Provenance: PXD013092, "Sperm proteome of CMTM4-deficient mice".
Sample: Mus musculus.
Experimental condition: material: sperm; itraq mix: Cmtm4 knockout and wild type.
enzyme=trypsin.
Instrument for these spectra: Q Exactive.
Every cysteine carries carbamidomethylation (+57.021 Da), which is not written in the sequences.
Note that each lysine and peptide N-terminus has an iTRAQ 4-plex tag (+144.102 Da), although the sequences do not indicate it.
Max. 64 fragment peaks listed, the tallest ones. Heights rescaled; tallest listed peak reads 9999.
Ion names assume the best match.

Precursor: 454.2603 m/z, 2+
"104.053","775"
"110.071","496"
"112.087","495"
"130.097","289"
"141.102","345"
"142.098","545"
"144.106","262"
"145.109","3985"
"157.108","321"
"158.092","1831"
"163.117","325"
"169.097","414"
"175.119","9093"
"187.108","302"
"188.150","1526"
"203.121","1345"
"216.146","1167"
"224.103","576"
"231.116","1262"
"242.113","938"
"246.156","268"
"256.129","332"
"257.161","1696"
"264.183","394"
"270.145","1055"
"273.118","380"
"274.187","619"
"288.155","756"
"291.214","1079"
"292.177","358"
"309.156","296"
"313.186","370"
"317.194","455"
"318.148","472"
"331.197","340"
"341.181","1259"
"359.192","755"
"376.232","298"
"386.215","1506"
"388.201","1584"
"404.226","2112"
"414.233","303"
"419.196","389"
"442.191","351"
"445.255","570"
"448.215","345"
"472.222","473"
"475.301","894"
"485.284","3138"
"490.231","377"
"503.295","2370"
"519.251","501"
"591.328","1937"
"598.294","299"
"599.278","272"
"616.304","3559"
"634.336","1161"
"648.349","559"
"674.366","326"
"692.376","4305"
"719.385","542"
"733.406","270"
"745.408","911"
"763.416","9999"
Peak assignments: 175.119 [y1], 692.376 [y6], 145.109 [whole tag], 485.284 [b4-H2O], 503.295 [b4], 404.226 [b3], 591.328 [y5], 158.092 [y1-NH3], 257.161 [y2-NH3], 388.201 [y3-NH3], 188.150 [a1], 386.215 [b3-H2O], 203.121 [int. VM-CO], 231.116 [int. VM], 216.146 [b1], 634.336 [b5], 270.145 [int. TSV-H2O], 475.301 [a4], 104.053 [Imm-M], 288.155 [int. TSV], 274.187 [y2], 445.255 [prec-H2O^2], 112.087 [Imm-R-NH3], 318.148 [int. SVM], 317.194 [b2], 169.097 [int. SV-H2O], 419.196 [int. TSVM], 674.366 [y6-H2O], 157.108 [y1-H2O], 187.108 [int. SV], 376.232 [a3], 733.406 [b6]
Proposed peptide: ATSVMVR, 0.99
Modifications: only the fixed ones
Molecular formula: C35[13C]3H70N11[15N]O11S
Calculated mass: 906.5079 Da
Mass error: -2.0 ppm
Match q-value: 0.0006
Order taken from the database: none